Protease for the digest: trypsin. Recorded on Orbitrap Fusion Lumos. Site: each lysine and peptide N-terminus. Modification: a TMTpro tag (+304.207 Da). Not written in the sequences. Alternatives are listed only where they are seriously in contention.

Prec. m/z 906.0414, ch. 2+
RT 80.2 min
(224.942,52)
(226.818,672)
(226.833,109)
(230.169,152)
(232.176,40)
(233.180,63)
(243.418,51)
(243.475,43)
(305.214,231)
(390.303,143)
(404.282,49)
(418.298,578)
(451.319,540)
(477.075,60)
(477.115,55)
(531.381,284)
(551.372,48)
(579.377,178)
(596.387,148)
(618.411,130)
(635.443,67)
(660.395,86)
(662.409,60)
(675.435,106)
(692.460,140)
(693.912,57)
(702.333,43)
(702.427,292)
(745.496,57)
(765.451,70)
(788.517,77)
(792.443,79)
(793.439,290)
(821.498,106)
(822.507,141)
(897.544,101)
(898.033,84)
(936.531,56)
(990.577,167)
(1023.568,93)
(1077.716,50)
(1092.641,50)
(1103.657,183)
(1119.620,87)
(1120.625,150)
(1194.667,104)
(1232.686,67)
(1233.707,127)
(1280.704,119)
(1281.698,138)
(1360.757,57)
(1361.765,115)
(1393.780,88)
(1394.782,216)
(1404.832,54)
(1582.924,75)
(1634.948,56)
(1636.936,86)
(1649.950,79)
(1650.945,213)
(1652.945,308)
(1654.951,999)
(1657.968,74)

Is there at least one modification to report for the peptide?
Negative.

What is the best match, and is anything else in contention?
LISGLSDELQK (99%)

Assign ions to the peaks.
451.319 y1 +K, 579.377 y2 +Q, 692.460 y3 +L, 821.498 y4 +E, 936.531 y5 +D, 1023.568 y6 +S, 1280.704 y9 +SGL, 1393.780 y10 +I, 418.298 b1 +L, 531.381 b2 +I, 618.411 b3 +S, 675.435 b4 +G, 788.517 b5 +L, 990.577 b7 +SD, 1119.620 b8 +E, 1360.757 b10 +LQ, 390.303 a1, 305.214 tag ion, 1281.698 y9 13C

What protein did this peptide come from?
Chromosome partitioning protein (parB, Q6MGM0), residues 288 to 298.